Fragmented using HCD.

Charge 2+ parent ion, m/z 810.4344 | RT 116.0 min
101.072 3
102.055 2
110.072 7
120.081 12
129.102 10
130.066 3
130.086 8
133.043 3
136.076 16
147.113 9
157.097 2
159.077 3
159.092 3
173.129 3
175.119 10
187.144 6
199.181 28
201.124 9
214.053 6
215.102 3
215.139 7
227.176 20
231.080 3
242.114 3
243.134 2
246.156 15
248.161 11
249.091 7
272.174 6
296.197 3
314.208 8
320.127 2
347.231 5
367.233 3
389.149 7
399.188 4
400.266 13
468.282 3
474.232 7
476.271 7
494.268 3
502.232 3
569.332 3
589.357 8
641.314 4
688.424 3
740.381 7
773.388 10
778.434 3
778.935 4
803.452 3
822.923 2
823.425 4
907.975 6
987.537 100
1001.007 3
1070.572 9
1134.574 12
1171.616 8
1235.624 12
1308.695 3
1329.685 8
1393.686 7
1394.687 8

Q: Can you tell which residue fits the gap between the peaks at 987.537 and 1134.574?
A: They sit 147.037 apart, and that matches methionine (M) with oxidation (residue mass 147.035).

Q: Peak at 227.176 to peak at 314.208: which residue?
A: Taking the difference yields 87.032, in agreement with serine (S), residue mass 87.032.

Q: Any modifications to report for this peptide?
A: Yes. Mods: oxidation on M6.

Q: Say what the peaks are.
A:
102.055	immonium E
129.102	y(1)-18
130.086	y(1)-17
147.113	y(1)
159.077	int SA
173.129	int LS-28
199.181	a(2)
201.124	int LS
215.102	int DV
215.139	int LE-28
227.176	b(2)
231.080	int TM(ox)-18
243.134	int LE
248.161	y(2)
249.091	int TM(ox)
296.197	b(3)-18
314.208	b(3)
320.127	int ATM(ox)
347.231	y(3)
367.233	b(4)-18
399.188	int PSDV
468.282	b(5)-18
476.271	y(4)
494.268	y(9)^2+
569.332	b(6)-64
589.357	y(5)
641.314	int PSDVLE
688.424	y(6)
778.434	prec-64^2+
778.935	prec-64^2+ isotope
803.452	y(7)
987.537	y(9)
1070.572	y(10)-64
1134.574	y(10)
1171.616	y(11)-64
1235.624	y(11)
1329.685	y(13)-64
1393.686	y(13)
1394.687	y(13) isotope

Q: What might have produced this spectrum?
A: LLSATM(ox)PSDVLEVTK, very high

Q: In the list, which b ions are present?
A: b2 and b3.